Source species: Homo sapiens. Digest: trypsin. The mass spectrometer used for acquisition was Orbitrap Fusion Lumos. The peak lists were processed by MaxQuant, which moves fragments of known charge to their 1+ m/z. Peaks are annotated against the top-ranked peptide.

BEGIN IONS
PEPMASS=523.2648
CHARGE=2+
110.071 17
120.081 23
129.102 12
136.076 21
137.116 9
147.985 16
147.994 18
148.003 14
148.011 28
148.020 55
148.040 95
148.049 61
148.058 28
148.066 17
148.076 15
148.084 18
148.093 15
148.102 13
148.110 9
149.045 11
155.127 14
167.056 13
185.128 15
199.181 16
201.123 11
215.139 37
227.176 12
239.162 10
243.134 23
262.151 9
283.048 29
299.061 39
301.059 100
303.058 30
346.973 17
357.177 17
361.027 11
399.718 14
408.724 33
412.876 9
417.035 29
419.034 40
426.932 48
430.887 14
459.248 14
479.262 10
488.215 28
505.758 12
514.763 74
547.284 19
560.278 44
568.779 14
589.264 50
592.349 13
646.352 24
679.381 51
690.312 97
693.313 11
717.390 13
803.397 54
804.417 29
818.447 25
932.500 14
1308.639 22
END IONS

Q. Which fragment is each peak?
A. 185.13: y1; 215.14: a2; 243.13: b2; 357.18: y3; 488.22: y4; 589.26: y5; 690.31: y6; 803.40: y7

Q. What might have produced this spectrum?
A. ELLTTMGDR[+10.0083]
Reliability: secure
Next best: none